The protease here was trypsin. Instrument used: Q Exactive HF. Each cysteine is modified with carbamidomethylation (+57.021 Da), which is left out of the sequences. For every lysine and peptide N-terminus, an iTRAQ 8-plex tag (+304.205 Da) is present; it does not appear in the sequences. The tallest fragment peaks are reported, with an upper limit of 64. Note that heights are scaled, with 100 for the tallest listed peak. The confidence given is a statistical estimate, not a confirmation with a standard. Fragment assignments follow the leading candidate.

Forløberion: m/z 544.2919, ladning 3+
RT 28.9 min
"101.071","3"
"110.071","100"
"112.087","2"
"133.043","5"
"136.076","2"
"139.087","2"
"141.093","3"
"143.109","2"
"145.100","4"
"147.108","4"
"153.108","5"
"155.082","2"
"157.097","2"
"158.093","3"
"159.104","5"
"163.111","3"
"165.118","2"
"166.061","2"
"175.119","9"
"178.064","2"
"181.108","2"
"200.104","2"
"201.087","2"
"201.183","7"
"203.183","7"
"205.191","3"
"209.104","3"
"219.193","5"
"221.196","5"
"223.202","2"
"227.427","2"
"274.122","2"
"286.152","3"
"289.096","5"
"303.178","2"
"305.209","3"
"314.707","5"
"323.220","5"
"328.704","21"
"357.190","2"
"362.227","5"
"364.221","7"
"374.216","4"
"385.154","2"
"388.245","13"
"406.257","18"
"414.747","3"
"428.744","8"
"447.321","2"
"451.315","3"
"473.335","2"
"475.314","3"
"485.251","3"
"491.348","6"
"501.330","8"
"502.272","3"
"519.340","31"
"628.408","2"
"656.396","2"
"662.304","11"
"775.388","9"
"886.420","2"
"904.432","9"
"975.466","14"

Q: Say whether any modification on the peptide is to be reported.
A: Modifications to report: none.

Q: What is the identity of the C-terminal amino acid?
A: It is arginine (R).

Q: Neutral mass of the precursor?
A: M = (m/z − 1.00728) × 3 = 1629.854 Da.

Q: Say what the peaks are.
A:
175.12 → y1
303.18 → y3
374.22 → y4
502.27 → y5
662.30 → y6
775.39 → y7
904.43 → y8
975.47 → y9
406.26 → b1
519.34 → b2
656.40 → b3
328.70 → b3(2+)
364.22 → b4(2+)
428.74 → b5(2+)
158.09 → y1-17
286.15 → y3-17
357.19 → y4-17
485.25 → y5-17
886.42 → y8-18
501.33 → b2-18
491.35 → a2
628.41 → a3
181.11 → int. HA-28
200.10 → int. QA
201.09 → int. AE
209.10 → int. HA
274.12 → int. LC
289.10 → int. CQ
101.07 → Q immonium
110.07 → H immonium
112.09 → R-17 immonium
133.04 → C(cam) immonium
305.21 → intact tag

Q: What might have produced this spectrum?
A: TLHAELCQAGAR
Confidence in the match: 0.99
Next best: none in contention

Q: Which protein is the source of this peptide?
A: Lysophosphatidylcholine acyltransferase 4 (LPCAT4, A0A8C2NYC6), residues 457 to 468.